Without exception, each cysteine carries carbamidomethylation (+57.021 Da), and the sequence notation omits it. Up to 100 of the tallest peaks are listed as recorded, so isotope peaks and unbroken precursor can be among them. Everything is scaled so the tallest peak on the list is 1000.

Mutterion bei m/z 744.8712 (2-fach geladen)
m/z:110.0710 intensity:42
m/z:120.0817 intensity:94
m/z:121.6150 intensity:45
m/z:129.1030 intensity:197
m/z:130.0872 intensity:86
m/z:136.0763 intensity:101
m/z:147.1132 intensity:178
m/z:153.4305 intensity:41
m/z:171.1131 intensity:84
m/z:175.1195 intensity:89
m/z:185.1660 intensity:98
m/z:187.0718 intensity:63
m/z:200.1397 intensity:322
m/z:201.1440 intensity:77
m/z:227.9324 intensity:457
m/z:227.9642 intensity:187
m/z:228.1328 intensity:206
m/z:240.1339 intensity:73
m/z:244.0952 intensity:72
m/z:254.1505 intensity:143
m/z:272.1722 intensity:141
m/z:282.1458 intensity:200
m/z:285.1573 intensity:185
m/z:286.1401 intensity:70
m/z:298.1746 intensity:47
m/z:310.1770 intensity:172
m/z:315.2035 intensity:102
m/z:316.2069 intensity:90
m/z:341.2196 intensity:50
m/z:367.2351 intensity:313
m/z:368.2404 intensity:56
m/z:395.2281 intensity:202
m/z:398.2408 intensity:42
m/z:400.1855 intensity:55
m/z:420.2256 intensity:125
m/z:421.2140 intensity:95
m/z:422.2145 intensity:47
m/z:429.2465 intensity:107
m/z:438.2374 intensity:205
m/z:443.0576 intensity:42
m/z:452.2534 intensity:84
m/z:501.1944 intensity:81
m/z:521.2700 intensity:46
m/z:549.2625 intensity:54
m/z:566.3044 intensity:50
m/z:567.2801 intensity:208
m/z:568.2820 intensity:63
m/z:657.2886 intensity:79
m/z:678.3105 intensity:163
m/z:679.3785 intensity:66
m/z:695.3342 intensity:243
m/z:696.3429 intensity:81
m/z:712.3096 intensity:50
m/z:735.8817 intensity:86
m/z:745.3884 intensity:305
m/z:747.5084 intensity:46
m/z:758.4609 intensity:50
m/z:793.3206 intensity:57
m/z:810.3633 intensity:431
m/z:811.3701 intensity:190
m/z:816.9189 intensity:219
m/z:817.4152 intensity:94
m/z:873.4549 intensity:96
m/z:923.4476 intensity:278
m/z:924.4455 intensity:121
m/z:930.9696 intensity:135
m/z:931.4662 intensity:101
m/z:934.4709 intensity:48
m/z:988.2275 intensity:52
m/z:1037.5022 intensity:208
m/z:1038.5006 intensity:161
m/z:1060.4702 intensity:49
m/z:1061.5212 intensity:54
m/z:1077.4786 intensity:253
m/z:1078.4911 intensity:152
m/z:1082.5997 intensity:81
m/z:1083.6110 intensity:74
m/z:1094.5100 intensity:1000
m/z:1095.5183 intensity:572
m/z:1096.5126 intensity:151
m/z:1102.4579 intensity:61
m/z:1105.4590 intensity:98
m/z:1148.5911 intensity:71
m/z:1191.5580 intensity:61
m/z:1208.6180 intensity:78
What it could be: {"(-17.03)-QAVIGNLDQEQYK": "99%"}
PTMs: cyclisation to pyroglutamate on the N-terminus
Theoretical neutral mass: 1487.7256 Da
Precursor error: +1.5 ppm
Matched intensity: 67%
Backbone bonds with an ion: 10 of 12
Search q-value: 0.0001
From protein: Uncharacterized protein KIAA0513 homolog isoform X2 (Kiaa0513, G5BJF5)
Stretches of unproven order: Q1-V3
Identified fragments: 147.1132 y1, 310.1770 y2, 438.2374 y3, 567.2801 y4, 695.3342 y5, 810.3633 y6, 923.4476 y7, 1037.5022 y8, 1094.5100 y9, 282.1458 b3, 395.2281 b4, 452.2534 b5, 566.3044 b6, 679.3785 b7, 129.1030 y1-H2O, 130.0872 y1-NH3, 420.2256 y3-H2O, 421.2140 y3-NH3, 678.3105 y5-NH3, 1077.4786 y9-NH3, 549.2625 b6-NH3, 254.1505 a3, 367.2351 a4, 171.1131 AV internal, 200.1397 NL-CO internal, 228.1328 NL internal, 244.0952 DQ internal, 285.1573 IGN internal, 341.2196 AVIG internal, 398.2408 IGNL internal, 400.1855 GNLD internal, 501.1944 DQEQ internal, 136.0763 imm. Y, 201.1440 NL-CO internal+i, 368.2404 a4+i, 422.2145 y3-NH3+i, 568.2820 y4+i, 696.3429 y5+i, 811.3701 y6+i, 924.4455 y7+i, 1038.5006 y8+i, 1078.4911 y9-NH3+i, 1095.5183 y9+i, 1096.5126 y9+2i

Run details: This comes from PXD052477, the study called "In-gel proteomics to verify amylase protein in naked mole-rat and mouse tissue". The study's record names Mus musculus and Heterocephalus glaber. Sample details: extract: in-gel tryptic digest. The digestion used trypsin. Instrument: Orbitrap Exploris 480; fragmentation: HCD.